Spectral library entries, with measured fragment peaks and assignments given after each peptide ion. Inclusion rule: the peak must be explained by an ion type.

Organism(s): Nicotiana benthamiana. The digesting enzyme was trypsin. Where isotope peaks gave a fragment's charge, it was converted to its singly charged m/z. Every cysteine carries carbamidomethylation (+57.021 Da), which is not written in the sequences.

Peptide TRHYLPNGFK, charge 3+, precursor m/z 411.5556
110.0715	21	Imm-H
112.0872	6	Imm-R-NH3
120.0809	89	Imm-F
129.1023	35	y1-H2O
130.0862	14	y1-NH3
136.0757	100	Imm-Y
147.1127	31	y1
269.1242	6	internal-PNG
294.1809	10	y2
351.2023	7	y3
395.2145	25	b3
465.2454	4	y4
530.2831	8	a4
558.2777	45	b4
562.2979	57	y5
643.3667	23	a5
671.3632	14	b5
675.3821	6	y6
939.4823	4	b8
1232.6510	4	precursor
Conf.: 99%